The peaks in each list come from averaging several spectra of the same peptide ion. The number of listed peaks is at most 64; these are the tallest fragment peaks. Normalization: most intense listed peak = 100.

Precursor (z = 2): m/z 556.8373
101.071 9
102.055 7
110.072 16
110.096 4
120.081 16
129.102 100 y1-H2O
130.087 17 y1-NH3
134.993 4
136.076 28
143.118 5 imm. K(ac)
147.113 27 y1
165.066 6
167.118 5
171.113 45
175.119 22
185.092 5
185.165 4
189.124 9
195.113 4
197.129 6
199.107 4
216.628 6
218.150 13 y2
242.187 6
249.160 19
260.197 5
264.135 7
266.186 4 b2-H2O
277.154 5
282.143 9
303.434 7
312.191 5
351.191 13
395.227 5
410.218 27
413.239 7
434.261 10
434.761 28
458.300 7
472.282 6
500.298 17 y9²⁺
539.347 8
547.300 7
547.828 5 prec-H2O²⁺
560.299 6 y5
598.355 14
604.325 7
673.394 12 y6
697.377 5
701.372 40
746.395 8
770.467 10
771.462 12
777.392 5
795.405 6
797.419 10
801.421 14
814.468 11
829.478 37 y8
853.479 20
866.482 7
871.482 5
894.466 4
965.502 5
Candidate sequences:
- LK[Acetyl]GVLNDLAK	moderate, 75%
- [Acetyl]-LKGVLNDLAK	very low, 25%
Taxon: Escherichia coli

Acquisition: Sample species: Escherichia coli. Fragment ions were generated by HCD.